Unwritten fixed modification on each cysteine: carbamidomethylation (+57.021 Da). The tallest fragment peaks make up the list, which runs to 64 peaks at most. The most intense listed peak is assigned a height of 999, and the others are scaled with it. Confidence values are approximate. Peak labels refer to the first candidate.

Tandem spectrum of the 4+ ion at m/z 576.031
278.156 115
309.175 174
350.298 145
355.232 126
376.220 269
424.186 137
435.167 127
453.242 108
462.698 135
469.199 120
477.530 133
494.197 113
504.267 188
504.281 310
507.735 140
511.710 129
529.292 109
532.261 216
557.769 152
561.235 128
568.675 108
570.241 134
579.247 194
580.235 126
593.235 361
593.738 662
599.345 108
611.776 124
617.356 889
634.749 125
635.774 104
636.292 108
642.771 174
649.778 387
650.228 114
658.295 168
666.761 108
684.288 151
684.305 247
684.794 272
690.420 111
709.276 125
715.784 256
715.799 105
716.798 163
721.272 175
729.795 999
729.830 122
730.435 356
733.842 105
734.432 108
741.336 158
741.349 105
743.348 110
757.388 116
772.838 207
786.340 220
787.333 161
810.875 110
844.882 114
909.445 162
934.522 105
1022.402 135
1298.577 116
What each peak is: y4 = 376.220 | y5 = 504.281 | y6 = 617.356 | y7 = 730.435 | b9 = 1022.402 | b9²⁺ = 511.710 | b10²⁺ = 593.235 | b11 = 1298.577 | b11²⁺ = 649.778 | b12²⁺ = 729.795 | b13²⁺ = 786.340 | y6-H2O = 599.345 | b12-NH3²⁺ = 721.272 | internal LIQ = 355.232
Suggested sequence: VSM(ox)HQDNHGYICLLIQGATK
Confidence in the match: strong
Modifications: oxidation on M3; Formula: C98H157N29O31S2; Intensity explained: 38%; Source protein: Palladin (PALLD, Q8WX93); Species: Homo sapiens

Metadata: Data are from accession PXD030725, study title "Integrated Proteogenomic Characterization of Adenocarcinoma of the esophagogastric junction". Material from Homo sapiens was analysed. Experimental condition: material: esophagogastric junction tissue. enzyme=trypsin. Spectra were acquired on autoflex.